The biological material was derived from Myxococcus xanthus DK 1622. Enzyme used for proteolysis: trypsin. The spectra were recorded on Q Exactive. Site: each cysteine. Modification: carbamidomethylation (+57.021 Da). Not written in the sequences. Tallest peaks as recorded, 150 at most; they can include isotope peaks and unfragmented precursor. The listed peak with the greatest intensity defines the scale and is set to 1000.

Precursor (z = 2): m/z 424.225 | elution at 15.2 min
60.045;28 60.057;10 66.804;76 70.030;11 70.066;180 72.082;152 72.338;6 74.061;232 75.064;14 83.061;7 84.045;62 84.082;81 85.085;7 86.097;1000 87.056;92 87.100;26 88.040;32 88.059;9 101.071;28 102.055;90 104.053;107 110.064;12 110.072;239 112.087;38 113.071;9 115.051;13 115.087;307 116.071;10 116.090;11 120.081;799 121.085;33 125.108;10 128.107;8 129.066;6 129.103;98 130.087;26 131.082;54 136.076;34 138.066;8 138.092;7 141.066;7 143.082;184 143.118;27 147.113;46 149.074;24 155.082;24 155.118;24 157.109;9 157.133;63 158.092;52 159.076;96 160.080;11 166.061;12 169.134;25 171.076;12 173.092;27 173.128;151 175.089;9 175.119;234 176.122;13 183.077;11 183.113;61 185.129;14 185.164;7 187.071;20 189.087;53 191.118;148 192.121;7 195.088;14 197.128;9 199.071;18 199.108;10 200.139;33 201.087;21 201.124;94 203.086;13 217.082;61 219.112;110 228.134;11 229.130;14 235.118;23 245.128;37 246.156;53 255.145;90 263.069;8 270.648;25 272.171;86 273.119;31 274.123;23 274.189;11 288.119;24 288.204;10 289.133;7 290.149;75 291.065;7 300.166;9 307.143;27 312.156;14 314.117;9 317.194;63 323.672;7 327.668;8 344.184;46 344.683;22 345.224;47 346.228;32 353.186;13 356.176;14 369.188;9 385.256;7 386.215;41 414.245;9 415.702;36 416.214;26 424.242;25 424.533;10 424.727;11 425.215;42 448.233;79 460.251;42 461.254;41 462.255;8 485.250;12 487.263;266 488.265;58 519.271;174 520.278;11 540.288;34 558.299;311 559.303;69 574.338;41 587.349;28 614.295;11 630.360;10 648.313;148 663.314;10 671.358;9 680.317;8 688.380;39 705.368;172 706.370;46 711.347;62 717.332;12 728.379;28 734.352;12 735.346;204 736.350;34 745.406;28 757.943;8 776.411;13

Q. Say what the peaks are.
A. 175.119 [y1+] | 272.171 [y2+] | 386.215 [y3+] | 487.263 [y4+] | 558.299 [y5+] | 705.368 [y6+] | 353.186 [y6++] | 776.411 [y7+] | 143.082 [b2+] | 290.149 [b3+] | 157.109 [y1-H2O+] | 158.092 [y1-NH3+] | 255.145 [y2-NH3+] | 369.188 [y3-NH3+] | 540.288 [y5-H2O+] | 270.648 [y5-H2O++] | 344.184 [y6-H2O++] | 115.087 [a2+] | 70.066 [P immonium] | 74.061 [T immonium] | 87.056 [N immonium] | 112.087 [R-NH3 immonium] | 120.081 [F immonium] | 75.064 [T immonium iso1] | 88.059 [N immonium iso1] | 116.090 [a2+ iso1] | 121.085 [F immonium iso1] | 176.122 [y1+ iso1] | 344.683 [y6-H2O++ iso1] | 488.265 [y4+ iso1] | 559.303 [y5+ iso1] | 706.370 [y6+ iso1]

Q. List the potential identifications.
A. AAFATNPR (0.99)

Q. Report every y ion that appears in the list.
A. y1, y2, y3, y4, y5, y6 and y7.

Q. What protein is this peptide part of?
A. Soluble pyridine nucleotide transhydrogenase (sthA, Q1D9P2), residues 379 to 386.